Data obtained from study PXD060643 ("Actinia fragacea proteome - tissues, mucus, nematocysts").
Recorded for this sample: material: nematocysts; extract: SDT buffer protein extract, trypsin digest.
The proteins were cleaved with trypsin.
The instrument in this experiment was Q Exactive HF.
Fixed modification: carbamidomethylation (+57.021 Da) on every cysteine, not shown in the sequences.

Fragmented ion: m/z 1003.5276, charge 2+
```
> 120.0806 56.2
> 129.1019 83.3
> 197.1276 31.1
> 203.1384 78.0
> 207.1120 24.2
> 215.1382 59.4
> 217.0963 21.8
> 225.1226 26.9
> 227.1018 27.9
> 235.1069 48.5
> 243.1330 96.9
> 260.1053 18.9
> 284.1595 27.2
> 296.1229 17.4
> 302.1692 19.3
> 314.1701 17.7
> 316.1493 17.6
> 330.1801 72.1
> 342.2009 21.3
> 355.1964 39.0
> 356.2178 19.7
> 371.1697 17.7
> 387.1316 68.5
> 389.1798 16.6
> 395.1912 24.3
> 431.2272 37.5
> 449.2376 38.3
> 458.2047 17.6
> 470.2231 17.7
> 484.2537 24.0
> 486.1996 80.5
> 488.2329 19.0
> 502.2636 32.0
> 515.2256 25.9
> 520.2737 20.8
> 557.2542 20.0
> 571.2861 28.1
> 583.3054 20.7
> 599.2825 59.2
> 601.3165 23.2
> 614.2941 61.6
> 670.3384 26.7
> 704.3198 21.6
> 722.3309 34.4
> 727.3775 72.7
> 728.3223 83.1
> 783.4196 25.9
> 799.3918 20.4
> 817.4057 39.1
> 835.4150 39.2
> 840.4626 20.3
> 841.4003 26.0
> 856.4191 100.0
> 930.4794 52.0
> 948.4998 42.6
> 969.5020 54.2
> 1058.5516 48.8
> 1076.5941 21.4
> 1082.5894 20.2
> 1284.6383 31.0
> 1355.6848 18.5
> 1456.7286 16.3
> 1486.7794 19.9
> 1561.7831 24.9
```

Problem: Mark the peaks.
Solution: y2 = 203.1384, y9 = 1058.5516, y13 = 1486.7794, b2 = 235.1069, b4 = 449.2376, b5 = 520.2737, b7 = 722.3309, b8 = 835.4150, b9 = 948.4998, b10 = 1076.5941, b14 = 1561.7831, y3-H2O = 314.1701, b2-H2O = 217.0963, b3-H2O = 330.1801, b4-H2O = 431.2272, b5-H2O = 502.2636, b7-H2O = 704.3198, b8-H2O = 817.4057, a2 = 207.1120, int. SLT-H2O = 284.1595, int. SLT = 302.1692, int. SDL = 316.1493, int. DLL = 342.2009, int. KPE = 355.1964, int. LEL = 356.2178, int. PEC = 387.1316, int. PECV = 486.1996, int. KPEC = 515.2256, int. PECVL = 599.2825, int. PECVLE = 728.3223, immonium F = 120.0806

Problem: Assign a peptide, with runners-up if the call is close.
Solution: FSLTASDLLKPECVLELA
Reliability: confident

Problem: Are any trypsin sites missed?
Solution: Zero.

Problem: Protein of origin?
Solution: Lethal(2) giant larvae protein homolog 1-like isoform X1 (LOC116296285, A0A6P8I5D4, Actinia tenebrosa), residues 907 to 924.

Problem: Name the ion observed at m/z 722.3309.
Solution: The peak at m/z 722.3309 is b7: the first 7 residues (FSLTASD), charge 1+.

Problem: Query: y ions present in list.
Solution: y2, y9 and y13.